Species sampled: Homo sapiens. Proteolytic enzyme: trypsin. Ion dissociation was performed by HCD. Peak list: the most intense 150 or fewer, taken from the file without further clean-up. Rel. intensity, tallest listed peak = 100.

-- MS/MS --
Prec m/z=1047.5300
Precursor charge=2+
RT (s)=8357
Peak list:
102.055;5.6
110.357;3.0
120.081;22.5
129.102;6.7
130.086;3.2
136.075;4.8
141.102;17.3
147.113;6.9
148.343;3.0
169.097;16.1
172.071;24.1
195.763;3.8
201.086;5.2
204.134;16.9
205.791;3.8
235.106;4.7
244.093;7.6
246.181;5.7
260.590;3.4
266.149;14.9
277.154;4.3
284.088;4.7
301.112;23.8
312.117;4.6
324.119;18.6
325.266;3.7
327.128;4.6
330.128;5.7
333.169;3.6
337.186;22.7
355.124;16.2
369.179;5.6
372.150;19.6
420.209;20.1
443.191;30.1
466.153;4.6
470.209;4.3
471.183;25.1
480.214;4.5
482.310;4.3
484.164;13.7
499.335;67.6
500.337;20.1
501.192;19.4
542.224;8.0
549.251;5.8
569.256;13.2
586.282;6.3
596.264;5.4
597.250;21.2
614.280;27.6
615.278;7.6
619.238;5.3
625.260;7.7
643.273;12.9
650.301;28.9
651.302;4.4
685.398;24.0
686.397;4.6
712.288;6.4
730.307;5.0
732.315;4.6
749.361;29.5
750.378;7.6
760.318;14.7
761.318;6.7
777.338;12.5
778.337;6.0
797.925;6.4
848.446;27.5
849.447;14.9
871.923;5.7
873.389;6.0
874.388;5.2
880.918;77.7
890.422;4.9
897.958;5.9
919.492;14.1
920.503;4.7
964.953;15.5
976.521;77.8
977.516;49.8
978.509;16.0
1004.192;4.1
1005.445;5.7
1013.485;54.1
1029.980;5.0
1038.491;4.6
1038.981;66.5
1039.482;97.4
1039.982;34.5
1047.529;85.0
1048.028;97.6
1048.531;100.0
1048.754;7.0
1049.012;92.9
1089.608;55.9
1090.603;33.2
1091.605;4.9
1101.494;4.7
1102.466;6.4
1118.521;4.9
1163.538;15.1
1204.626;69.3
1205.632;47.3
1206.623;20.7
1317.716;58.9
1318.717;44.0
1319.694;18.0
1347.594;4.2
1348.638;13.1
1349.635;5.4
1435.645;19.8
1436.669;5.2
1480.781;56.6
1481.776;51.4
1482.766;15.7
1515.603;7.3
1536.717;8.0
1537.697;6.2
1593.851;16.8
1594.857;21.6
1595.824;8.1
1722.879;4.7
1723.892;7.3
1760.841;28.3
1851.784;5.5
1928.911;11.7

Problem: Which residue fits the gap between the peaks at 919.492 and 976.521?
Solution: Observed difference: 57.029. Matching residue: glycine (G). Residue mass: 57.021.

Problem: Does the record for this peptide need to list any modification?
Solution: Nope.

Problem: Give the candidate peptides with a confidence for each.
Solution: GNEAELYIDIGAYGEPRVK
Estimated confidence: 99%

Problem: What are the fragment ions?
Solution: 147.113: y1, 246.181: y2, 499.335: y4, 685.398: y6, 848.446: y7, 919.492: y8, 976.521: y9, 1089.608: y10, 1204.626: y11, 1317.716: y12, 1480.781: y13, 1593.851: y14, 1722.879: y15, 172.071: b2, 301.112: b3, 372.150: b4, 501.192: b5, 614.280: b6, 777.338: b7, 890.422: b8, 1005.445: b9, 1118.521: b10, 129.102: y1-18, 130.086: y1-17, 482.310: y4-17, 284.088: b3-17, 355.124: b4-17, 484.164: b5-17, 596.264: b6-18, 597.250: b6-17, 760.318: b7-17, 873.389: b8-17, 1101.494: b10-17, 586.282: a6, 1047.529: parent^2, 201.086: int(EA), 235.106: int(AY), 244.093: int(NE), 277.154: int(LY), 312.117: int(EAE-18), 330.128: int(EAE), 102.055: E immonium, 136.075: Y immonium, 500.337: y4+i, 615.278: b6+i, 686.397: y6+i, 761.318: b7-17+i, 778.337: b7+i, 849.447: y7+i, 874.388: b8-17+i, 920.503: y8+i, 977.516: y9+i, 1048.028: parent^2+i, 1048.531: parent^2+2i, 1090.603: y10+i, 1091.605: y10+2i, 1205.632: y11+i, 1318.717: y12+i, 1481.776: y13+i, 1594.857: y14+i, 1723.892: y15+i

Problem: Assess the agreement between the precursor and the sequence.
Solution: Theory gives m/z 1047.5287; the error is then +1.2 ppm.